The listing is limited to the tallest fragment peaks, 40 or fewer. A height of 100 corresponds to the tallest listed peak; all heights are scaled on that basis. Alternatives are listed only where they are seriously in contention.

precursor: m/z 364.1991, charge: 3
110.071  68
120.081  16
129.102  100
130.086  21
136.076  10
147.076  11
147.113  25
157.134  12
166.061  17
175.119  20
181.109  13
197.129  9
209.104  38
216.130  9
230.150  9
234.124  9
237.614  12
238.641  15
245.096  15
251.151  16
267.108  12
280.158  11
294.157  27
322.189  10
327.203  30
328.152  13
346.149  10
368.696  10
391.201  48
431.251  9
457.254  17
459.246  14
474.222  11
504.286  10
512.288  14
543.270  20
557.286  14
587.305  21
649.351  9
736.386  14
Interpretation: IHAHQLPM(+15.99)K, probability 99%
Modifications: oxidation on M8
Calculated monoisotopic mass: 1089.5753 Da
Share of listed intensity explained: 54%
Bond coverage: 6 of 8
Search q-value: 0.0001
Species: Dehalobacter restrictus
Order not fixed by the main ion series: I1-H2, P7-M8
Marked peaks:
129.102 y1-18
110.071 immonium H
391.201 y3
327.203 y3-64
294.157 b5(2+)
147.113 y1
130.086 y1-17
587.305 b5
251.151 b2
459.246 b4
474.222 int HAHQ
504.286 y4
322.189 b3
230.150 y2-64
431.251 a4

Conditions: The sample analysed here came from Dehalobacter restrictus. Proteins were digested with trypsin. The instrument was Orbitrap Exploris 480, and the fragmentation method was HCD.